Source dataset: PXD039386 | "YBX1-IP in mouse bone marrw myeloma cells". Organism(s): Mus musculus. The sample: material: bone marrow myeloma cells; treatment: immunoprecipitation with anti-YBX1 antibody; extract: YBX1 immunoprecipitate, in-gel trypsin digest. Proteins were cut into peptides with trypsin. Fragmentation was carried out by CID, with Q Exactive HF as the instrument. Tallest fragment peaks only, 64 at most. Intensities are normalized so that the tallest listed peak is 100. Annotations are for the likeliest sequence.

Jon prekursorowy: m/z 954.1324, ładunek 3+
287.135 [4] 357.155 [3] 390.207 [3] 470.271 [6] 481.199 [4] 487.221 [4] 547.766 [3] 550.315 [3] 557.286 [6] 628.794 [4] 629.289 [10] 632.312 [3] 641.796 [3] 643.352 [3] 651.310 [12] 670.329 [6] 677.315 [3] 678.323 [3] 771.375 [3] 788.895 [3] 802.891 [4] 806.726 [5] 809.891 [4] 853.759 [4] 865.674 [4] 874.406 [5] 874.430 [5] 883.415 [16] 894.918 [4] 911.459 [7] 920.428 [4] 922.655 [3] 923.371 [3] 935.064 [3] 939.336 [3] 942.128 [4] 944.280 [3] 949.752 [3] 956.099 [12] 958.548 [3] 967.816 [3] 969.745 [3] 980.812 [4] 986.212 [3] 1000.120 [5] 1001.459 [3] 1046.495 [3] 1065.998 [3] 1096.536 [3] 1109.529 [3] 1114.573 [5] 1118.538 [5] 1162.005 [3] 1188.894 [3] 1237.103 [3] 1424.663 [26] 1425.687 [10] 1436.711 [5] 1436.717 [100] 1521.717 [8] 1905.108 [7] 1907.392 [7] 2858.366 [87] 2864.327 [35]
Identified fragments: 1424.663 b(13) | 1521.717 b(14) | 557.286 y(11)(2+) | 670.329 y(13)(2+) | 874.406 b(16)(2+) | 1436.711 y(14) | 809.891 b(15)(2+) | 287.135 b(3) | 628.794 b(11)(2+) | 802.891 y(16)(2+) | 677.315 b(12)(2+) | 1096.536 b(10) | 771.375 b(7) | 1065.998 b(20)(2+) | 390.207 y(3) | 643.352 y(6) | 1109.529 b(21)(2+)
Putative peptide: ANTLSHFPVEC[+57.0215]PAPPEPAQSSPGVSQR
Reliability: strong, 90%
PTMs: carbamidomethylation on C11; Matched intensity: 18%; Cleavages seen: 12 of 26; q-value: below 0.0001; Species: Mus musculus; Residues whose order the peaks leave open: A1-T3, L4-F7, P8-E10, P17-S20, P22-V24, S25-R27